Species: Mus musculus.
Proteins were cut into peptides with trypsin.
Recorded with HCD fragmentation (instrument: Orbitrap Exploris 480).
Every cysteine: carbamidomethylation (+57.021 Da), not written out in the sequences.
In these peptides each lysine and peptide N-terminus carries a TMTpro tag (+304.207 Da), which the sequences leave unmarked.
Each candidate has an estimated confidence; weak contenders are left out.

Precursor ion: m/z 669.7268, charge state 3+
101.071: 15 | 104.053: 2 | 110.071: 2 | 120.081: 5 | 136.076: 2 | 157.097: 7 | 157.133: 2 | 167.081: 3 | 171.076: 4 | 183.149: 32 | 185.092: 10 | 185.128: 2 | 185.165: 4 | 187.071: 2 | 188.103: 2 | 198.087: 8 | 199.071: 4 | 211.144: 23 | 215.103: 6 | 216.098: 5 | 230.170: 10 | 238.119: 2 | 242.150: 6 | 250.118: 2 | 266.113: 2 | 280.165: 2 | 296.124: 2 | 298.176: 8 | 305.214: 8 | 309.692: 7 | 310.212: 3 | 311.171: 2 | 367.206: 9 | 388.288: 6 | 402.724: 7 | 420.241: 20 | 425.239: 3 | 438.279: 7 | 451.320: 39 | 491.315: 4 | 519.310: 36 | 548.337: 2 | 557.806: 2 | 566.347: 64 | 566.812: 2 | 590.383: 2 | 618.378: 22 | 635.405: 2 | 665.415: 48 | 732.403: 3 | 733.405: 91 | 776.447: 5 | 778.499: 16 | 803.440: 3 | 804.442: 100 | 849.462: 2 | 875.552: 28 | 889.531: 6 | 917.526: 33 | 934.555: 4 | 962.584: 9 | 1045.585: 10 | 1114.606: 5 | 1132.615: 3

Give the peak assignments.
y1 at 451.320 | y2 at 566.347 | y3 at 665.415 | y4 at 778.499 | y5 at 875.552 | y5^2+ at 438.279 | y6 at 962.584 | b1 at 420.241 | b2 at 519.310 | b3 at 618.378 | b4 at 733.405 | b5 at 804.442 | b6 at 917.526 | b7 at 1045.585 | b8 at 1132.615 | y2-H2O at 548.337 | b8-H2O at 1114.606 | a2 at 491.315 | a3 at 590.383 | a5 at 776.447 | a6 at 889.531 | int(SP-CO) at 157.097 | int(AL-CO) at 157.133 | int(SP-H2O) at 167.081 | int(PL-CO) at 183.149 | int(SP) at 185.092 | int(AL) at 185.128 | int(DA) at 187.071 | int(QS-CO) at 188.103 | int(QS-H2O) at 198.087 | int(PL) at 211.144 | int(VD) at 215.103 | int(QS) at 216.098 | int(LQ) at 242.150 | int(SPL-H2O) at 280.165 | int(SPL) at 298.176 | int(PLV) at 310.212 | int(PLVD) at 425.239 | Q immonium at 101.071 | whole tag at 305.214

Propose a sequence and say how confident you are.
DVVDALQSPLVDK [confident]

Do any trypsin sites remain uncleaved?
Missed sites: 0.

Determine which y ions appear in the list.
y1, y2, y3, y4, y5 and y6.